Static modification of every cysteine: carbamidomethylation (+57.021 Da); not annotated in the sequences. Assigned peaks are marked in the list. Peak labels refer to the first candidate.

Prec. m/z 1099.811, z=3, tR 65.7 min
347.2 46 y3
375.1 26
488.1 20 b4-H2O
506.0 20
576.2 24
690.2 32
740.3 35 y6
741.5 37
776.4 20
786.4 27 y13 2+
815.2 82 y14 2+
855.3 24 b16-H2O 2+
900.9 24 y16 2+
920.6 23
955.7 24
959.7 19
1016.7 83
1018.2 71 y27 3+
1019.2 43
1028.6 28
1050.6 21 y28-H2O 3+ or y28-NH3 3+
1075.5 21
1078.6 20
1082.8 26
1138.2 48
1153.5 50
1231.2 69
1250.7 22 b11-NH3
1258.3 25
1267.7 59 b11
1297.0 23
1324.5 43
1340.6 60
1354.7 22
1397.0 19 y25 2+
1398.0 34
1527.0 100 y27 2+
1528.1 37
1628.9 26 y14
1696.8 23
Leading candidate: MNPYNSMWSGVTEGDGPQEQHVIFMDN(deam)GR
Match confidence: very likely, 85%
Other candidates: none in contention
Chemical formula: C140H205N39O48S3
Calculated mass: 3296.3961 Da
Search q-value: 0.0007

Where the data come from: Organism of origin: Cutibacterium granulosum DSM 20700. Digestion: trypsin. Recorded with CID fragmentation (instrument: Orbitrap Fusion Lumos). The fragment scans are low resolution (about ±0.5 m/z).